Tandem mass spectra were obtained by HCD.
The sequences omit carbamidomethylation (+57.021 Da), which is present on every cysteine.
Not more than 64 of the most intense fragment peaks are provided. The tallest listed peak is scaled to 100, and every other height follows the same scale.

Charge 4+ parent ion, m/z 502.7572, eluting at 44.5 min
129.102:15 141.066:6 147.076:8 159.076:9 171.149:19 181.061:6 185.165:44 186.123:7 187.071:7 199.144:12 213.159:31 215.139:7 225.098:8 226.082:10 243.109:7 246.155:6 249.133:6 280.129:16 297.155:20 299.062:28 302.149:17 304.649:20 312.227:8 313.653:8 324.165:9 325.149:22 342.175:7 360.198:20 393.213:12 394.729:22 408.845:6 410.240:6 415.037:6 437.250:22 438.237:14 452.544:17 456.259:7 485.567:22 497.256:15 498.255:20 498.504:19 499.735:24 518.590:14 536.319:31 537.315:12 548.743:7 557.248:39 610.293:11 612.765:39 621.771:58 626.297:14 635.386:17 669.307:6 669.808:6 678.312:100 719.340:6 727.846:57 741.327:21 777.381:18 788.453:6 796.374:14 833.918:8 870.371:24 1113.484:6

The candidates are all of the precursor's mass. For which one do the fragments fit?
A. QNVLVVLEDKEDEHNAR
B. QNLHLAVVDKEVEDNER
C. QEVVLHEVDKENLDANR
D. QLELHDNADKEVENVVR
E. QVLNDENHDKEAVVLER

Option A. Looking at matched b and y ions, we get 21 for A, 1 for B, 2 for C, 0 for D and 3 for E.

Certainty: high, 99%
Peak labels:
171.149: int. VV-CO
185.165: int. VL-CO
199.144: int. VV
213.159: int. VL
225.098: b2-H2O
226.082: b2-NH3
243.109: b2
246.155: y2
249.133: y4++
304.649: y5-H2O++
312.227: int. VLV
313.653: y5++
324.165: b3-H2O
325.149: b3-NH3
342.175: b3
360.198: y3
437.250: b4-H2O
438.237: b4-NH3
452.544: y11+++
485.567: y12+++
497.256: y4
498.255: precursor-H2O++++
498.504: precursor-NH3++++
499.735: y8++
518.590: y13+++
536.319: b5-H2O
557.248: y9++
612.765: y10-H2O++
621.771: y10++
626.297: y5
635.386: b6-H2O
669.307: y11-H2O++
669.808: y11-H2O++ isotope
678.312: y11++
719.340: y12-NH3++
727.846: y12++
741.327: y6
777.381: y13++
833.918: y14++
870.371: y7
1113.484: y9